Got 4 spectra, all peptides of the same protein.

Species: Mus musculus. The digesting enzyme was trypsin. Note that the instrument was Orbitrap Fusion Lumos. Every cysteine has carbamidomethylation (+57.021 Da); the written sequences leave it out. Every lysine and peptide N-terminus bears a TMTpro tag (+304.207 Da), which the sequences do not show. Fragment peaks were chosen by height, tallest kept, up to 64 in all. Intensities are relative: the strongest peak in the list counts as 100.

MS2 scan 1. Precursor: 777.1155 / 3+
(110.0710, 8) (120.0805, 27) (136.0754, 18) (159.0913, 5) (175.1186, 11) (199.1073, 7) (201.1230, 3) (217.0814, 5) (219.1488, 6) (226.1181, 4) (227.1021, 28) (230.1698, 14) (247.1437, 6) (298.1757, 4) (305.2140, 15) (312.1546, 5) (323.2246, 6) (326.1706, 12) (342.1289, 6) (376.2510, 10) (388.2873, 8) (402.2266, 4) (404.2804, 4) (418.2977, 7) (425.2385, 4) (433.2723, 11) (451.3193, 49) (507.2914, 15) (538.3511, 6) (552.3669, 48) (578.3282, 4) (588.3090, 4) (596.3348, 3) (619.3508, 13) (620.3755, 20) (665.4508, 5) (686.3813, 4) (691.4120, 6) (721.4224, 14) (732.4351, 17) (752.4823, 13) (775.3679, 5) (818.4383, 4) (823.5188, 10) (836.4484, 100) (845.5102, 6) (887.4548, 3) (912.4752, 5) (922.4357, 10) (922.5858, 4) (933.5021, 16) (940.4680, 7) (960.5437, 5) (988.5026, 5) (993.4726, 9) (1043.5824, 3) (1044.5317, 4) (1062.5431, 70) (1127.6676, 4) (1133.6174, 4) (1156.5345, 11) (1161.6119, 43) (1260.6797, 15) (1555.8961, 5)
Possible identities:
#1 AMITDPEVVFVASLTK (confidence 99%)
Peaks accounted for:
- 120.0805: immonium F
- 199.1073: int. PE-28
- 201.1230: int. SL
- 217.0814: int. TD
- 219.1488: int. VF-28
- 227.1021: int. PE
- 247.1437: int. VF
- 305.2140: cleaved tag
- 326.1706: int. PEV
- 342.1289: int. DPE
- 376.2510: b1
- 425.2385: int. PEVV
- 451.3193: y1
- 507.2914: b2
- 552.3669: y2
- 620.3755: b3
- 665.4508: y3
- 721.4224: b4
- 752.4823: y4
- 818.4383: b5-18
- 823.5188: y5
- 836.4484: b5
- 922.5858: y6
- 933.5021: b6
- 1044.5317: b7-18
- 1062.5431: b7
- 1133.6174: a8
- 1161.6119: b8
- 1260.6797: b9

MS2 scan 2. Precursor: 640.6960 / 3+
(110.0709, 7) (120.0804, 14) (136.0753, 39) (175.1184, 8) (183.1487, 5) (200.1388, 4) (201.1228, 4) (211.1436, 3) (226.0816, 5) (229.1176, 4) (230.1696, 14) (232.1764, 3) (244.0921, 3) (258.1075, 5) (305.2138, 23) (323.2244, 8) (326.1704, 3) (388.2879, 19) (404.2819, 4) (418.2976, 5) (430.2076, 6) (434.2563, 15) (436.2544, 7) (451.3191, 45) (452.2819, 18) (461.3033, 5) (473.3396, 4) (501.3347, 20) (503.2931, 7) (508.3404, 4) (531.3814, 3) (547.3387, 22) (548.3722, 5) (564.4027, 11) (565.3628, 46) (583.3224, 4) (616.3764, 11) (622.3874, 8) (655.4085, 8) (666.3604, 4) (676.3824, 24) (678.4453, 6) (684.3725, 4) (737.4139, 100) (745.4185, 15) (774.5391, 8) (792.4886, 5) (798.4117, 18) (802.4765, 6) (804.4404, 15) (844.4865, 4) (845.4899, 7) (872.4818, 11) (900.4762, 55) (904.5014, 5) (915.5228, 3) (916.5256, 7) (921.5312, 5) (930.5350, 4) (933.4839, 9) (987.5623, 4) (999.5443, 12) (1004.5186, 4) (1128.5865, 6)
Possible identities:
#1 FLGDYVENLNK (confidence 99%)
Peaks accounted for:
- 120.0804: immonium F
- 136.0753: immonium Y
- 201.1228: int. VE-28
- 226.0816: int. EN-18
- 229.1176: int. VE
- 244.0921: int. EN
- 305.2138: cleaved tag
- 451.3191: y1
- 452.2819: b1
- 565.3628: b2
- 622.3874: b3
- 678.4453: y3
- 737.4139: b4
- 792.4886: y4
- 872.4818: a5
- 900.4762: b5
- 904.5014: y5-17
- 921.5312: y5
- 999.5443: b6
- 1128.5865: b7

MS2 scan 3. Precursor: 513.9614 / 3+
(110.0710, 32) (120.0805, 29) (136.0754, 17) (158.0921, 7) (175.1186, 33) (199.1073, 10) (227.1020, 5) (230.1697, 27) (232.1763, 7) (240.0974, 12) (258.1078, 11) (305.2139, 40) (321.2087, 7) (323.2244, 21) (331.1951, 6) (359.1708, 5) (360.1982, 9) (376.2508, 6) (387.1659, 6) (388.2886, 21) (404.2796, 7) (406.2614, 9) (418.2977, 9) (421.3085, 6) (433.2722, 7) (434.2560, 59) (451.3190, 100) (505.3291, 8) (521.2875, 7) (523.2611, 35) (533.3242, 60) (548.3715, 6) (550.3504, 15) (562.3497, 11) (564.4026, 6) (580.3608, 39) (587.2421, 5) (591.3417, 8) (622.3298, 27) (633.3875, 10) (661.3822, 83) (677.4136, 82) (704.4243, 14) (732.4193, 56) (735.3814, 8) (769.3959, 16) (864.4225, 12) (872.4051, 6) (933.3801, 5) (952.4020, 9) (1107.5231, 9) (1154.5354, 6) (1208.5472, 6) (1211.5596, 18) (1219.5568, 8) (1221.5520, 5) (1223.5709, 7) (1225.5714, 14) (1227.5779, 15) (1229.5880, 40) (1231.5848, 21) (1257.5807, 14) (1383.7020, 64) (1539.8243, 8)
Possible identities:
#1 EVQAMPEK (confidence 99%)
Peaks accounted for:
- 199.1073: int. PE-28
- 227.1020: int. PE
- 305.2139: cleaved tag
- 406.2614: a1
- 434.2560: b1
- 451.3190: y1
- 505.3291: a2
- 533.3242: b2
- 562.3497: y2-18
- 580.3608: y2
- 633.3875: a3
- 661.3822: b3
- 677.4136: y3
- 704.4243: a4
- 732.4193: b4

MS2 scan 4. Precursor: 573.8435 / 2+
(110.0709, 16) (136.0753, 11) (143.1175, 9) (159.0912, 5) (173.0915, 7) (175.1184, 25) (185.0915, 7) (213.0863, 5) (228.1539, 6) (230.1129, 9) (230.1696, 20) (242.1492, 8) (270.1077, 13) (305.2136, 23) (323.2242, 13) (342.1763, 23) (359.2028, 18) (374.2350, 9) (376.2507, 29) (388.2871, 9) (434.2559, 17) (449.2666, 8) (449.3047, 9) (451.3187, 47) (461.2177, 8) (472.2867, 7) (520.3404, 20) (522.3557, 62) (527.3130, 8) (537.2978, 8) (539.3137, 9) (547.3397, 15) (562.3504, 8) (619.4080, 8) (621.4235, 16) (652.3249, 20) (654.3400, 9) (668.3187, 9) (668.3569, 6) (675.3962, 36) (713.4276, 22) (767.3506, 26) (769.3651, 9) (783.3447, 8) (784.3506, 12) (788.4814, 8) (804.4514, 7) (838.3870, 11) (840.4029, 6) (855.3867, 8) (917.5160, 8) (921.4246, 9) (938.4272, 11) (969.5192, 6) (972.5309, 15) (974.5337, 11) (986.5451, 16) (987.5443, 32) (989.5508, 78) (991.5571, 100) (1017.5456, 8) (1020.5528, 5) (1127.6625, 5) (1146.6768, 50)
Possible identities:
#1 EIQIPSR (confidence 90%)
Peaks accounted for:
- 175.1184: y1
- 305.2136: cleaved tag
- 342.1763: y3-17
- 359.2028: y3
- 434.2559: b1
- 472.2867: y4
- 547.3397: b2
- 675.3962: b3
- 713.4276: y6
- 788.4814: b4
- 1146.6768: precursor

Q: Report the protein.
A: Intermembrane lipid transfer protein VPS13C (Vps13c, Q8BX70).